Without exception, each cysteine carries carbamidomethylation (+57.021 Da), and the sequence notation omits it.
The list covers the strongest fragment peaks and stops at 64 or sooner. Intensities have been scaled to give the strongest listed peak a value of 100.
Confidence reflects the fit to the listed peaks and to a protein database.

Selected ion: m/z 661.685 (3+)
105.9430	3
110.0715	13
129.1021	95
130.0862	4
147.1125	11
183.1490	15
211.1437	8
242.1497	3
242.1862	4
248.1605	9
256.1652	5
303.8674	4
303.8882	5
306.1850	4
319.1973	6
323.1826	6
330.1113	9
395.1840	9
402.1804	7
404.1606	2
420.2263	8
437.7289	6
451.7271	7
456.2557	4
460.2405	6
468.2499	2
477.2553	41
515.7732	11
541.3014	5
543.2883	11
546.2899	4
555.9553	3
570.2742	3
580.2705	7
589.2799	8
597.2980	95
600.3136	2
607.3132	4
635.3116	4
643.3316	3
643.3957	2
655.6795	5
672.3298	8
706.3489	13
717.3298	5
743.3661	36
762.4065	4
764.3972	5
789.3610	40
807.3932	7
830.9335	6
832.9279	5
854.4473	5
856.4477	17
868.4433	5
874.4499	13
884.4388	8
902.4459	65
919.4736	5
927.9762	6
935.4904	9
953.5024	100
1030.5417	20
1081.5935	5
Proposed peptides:
1. KGHHEAEIKPLAQ(+0.98)SHATK - 0.60
2. KGHHEAELKPLAQ(+0.98)SHATK - 0.35
I/L variants: identical fragment masses.
Marked peaks (top candidate): 147.1125: y1, 248.1605: y2, 319.1973: y3, 456.2557: y4, 543.2883: y5, 672.3298: y6, 743.3661: y7, 856.4477: y8, 953.5024: y9, 477.2553: y9++, 1081.5935: y10, 541.3014: y10++, 762.4065: y14++, 830.9335: y15++, 927.9762: y17++, 323.1826: b3, 460.2405: b4, 589.2799: b5, 789.3610: b7, 395.1840: b7++, 902.4459: b8, 451.7271: b8++, 1030.5417: b9, 515.7732: b9++, 764.3972: b14++, 832.9279: b15++, 868.4433: b16++, 129.1021: y1-H2O, 130.0862: y1-NH3, 935.4904: y9-H2O, 468.2499: y9-H2O++, 884.4388: b8-H2O, 874.4499: a8, 655.6795: p-H2O+++, 183.1490: int(PL-CO), 211.1437: int(PL), 242.1862: int(IK), 635.3116: int(PLAQ(+0.98)SH), 110.0715: H immonium

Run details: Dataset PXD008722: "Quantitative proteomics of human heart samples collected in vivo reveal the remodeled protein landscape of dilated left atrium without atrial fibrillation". The sample originates from Homo sapiens. Proteolysis: trypsin. Recorded with HCD fragmentation (instrument: Q Exactive).